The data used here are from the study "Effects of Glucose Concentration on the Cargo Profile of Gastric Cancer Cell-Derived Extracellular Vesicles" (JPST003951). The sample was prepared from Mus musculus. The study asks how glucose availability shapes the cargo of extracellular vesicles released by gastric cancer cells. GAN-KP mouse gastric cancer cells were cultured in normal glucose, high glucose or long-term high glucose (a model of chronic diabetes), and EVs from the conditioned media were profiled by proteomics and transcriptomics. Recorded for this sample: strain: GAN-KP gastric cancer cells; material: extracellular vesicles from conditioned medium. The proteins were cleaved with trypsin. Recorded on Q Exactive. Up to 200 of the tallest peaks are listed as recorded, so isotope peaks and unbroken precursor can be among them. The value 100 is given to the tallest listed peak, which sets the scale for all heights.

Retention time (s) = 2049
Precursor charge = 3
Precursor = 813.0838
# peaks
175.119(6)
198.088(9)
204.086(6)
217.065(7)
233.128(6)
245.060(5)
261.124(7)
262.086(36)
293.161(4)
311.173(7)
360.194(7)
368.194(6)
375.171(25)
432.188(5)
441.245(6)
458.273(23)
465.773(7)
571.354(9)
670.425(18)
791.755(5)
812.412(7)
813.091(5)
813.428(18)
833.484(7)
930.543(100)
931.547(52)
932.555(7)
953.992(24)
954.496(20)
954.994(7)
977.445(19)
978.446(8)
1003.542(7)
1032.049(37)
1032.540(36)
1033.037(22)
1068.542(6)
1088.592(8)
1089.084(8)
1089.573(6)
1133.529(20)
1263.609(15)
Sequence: M[Oxidation]NLGVGAYRDDNGKPYVLPSVR
Assignment confidence: good
Mods: oxidation on M1; Molecular formula: C106H169N31O33S; Bonds covered: 10 of 21; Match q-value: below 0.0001; From protein: Aspartate aminotransferase, mitochondrial (Got2, P05202); Protein positions: 60-81; Species: Mus musculus
Labelled peaks:
y1: 175.12
b2-CH4SO: 198.09
int. PY-CO: 233.13
b2-NH3: 245.06
int. PY: 261.12
b2: 262.09
b3-CH4SO: 311.17
int. PYV: 360.19
b4-CH4SO: 368.19
b3: 375.17
b4: 432.19
y4-NH3: 441.25
y4: 458.27
y8++: 465.77
y5: 571.35
y6: 670.43
p-CH4SO+++: 791.76
y7: 833.48
y8: 930.54
y8 M+1: 931.55
y8 M+2: 932.56
y17++: 953.99
y17++ M+1: 954.50
y17++ M+2: 954.99
y18++: 1003.54
y19++: 1032.05
y20++: 1088.59
y20++ M+1: 1089.08